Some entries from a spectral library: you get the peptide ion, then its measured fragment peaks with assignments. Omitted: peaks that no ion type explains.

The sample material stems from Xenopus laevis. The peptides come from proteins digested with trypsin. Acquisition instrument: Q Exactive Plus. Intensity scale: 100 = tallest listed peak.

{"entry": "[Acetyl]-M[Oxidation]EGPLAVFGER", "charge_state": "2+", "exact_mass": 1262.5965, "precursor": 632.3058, "x": [190.053,376.116,444.748,508.249,607.321,678.353,888.488,945.506,1074.539], "I": [100,14,16,47,18,42,27,15,45], "label": ["b1","b3","y8 2+","y4","y5","y6","y8","y9","y10"]}
How sure: secure

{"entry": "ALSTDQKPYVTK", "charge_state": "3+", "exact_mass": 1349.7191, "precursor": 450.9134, "x": [116.071,129.102,130.086,147.112,157.133,161.092,171.076,185.128,189.087,230.149,248.161,261.123,347.227,360.188,423.246,423.742,489.762,583.807,607.345,640.341,735.440,978.514], "I": [3,41,14,20,100,11,6,25,17,6,26,6,11,5,6,6,4,22,42,4,6,11], "label": ["y2-NH3 2+","y1-H2O","y1-NH3","y1","a2","internal ST-CO","internal ST-H2O","b2","internal ST","y2-H2O","y2","internal PY","y3","internal PYV","y7-H2O 2+","y7-NH3 2+","y8 2+","y10 2+","y5","y11 2+","y6","y8"]}
How sure: secure